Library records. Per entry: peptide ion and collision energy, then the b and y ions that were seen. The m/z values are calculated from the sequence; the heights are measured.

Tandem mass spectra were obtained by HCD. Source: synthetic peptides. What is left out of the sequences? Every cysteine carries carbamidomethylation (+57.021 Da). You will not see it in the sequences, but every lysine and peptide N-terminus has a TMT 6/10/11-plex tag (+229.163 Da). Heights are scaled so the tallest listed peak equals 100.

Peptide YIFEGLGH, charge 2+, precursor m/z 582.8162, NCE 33
(156.077, 100) (y1), (213.098, 74) (y2),
(326.182, 6) (y3), (383.204, 12) (y4),
(393.234, 15) (b1), (506.318, 21) (b2),
(512.246, 2) (y5), (653.386, 13) (b3),
(659.315, 3) (y6), (772.399, 3) (y7),
(782.429, 17) (b4), (839.450, 48) (b5),
(952.534, 31) (b6), (1009.556, 45) (b7)

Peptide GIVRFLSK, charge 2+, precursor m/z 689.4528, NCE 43
(287.192, 100) (b1), (328.226, 4) (b4++),
(376.276, 20) (y1), (400.276, 85) (b2),
(463.308, 26) (y2), (499.344, 37) (b3),
(576.392, 7) (y3), (655.445, 15) (b4),
(723.460, 8) (y4), (802.514, 4) (b5),
(978.630, 2) (y6), (1002.630, 5) (b7)

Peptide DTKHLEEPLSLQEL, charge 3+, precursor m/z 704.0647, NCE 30
(132.102, 14) (y1), (261.145, 7) (y2),
(345.197, 4) (b1), (389.203, 7) (y3),
(470.784, 5) (b4++), (527.326, 11) (b5++),
(591.848, 28) (b6++), (656.369, 100) (b7++),
(704.895, 23) (b8++), (761.438, 83) (b9++),
(804.953, 76) (b10++), (861.496, 52) (b11++),
(925.525, 55) (b12++), (990.046, 8) (b13++)